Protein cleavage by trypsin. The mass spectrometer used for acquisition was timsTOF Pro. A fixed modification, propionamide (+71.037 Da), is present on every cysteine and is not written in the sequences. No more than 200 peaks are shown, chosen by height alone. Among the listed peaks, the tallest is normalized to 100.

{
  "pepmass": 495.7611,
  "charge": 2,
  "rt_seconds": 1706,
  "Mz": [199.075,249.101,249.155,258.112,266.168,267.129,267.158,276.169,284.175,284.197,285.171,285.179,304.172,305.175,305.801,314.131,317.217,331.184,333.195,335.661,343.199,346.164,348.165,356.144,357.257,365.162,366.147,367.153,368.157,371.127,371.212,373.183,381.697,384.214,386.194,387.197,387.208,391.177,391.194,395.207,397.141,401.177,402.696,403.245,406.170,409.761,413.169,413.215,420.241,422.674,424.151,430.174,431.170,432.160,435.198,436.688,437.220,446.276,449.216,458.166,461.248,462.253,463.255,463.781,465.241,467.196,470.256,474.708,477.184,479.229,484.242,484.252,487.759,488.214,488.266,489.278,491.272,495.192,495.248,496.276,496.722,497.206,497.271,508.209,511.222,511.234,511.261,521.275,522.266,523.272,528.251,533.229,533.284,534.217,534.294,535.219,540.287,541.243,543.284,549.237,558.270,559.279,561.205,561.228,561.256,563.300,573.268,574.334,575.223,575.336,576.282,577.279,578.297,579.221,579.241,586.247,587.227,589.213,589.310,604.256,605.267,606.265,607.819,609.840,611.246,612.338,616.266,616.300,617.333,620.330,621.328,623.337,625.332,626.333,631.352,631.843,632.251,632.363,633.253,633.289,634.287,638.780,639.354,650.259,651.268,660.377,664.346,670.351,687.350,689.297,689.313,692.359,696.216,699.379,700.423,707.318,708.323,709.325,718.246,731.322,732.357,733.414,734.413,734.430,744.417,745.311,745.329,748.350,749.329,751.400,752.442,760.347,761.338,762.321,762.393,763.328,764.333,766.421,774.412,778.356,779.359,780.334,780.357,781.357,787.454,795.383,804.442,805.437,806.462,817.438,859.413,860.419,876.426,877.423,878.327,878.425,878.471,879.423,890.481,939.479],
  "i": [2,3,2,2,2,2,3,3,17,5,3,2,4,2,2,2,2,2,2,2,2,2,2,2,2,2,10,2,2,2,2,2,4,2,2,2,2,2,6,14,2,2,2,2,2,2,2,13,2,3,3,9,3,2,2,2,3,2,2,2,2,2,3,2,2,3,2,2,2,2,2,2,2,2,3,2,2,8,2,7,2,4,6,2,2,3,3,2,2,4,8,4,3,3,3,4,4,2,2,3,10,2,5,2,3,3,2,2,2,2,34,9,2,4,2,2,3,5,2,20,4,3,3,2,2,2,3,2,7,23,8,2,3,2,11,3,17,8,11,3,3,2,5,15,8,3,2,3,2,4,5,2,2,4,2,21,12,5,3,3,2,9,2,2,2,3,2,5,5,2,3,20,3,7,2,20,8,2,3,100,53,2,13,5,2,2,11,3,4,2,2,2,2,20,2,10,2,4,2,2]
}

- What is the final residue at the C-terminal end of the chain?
  Lysine (K)

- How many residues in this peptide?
  A total of 8 residues.

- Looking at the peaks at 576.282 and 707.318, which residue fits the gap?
  The spacing of 131.036 matches methionine (M), whose residue mass is 131.040.

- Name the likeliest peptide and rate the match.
  1. LVAMYEHK	99%

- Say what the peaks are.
  284.175: y2 | 284.197: b3 | 285.179: y2 13C | 366.147: internal AMY | 367.153: internal AMY 13C | 395.207: y3-H2O | 413.215: y3 | 430.174: internal YEH | 495.192: internal AMYE | 558.270: y4-H2O | 576.282: y4 | 578.297: b5 | 689.313: y5-H2O | 707.318: y5 | 708.323: y5 13C | 709.325: y5 13C2 | 760.347: y6-H2O | 761.338: y6-NH3 | 778.356: y6 | 779.359: y6 13C | 780.357: y6 13C2 | 781.357: y6 13C3 | 859.413: y7-H2O | 860.419: y7-H2O 13C | 877.423: y7 | 878.425: y7 13C | 879.423: y7 13C2

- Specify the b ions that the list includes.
  b3 and b5.

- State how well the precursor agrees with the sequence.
  Theoretical m/z = 495.7575, thus error = +7.3 ppm.

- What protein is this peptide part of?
  Glucose-6-phosphate isomerase (GPI, P06744), residues 490 to 497.

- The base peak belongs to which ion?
  m/z 778.356, ion y6, the last 6 residues (AMYEHK), charge 1+.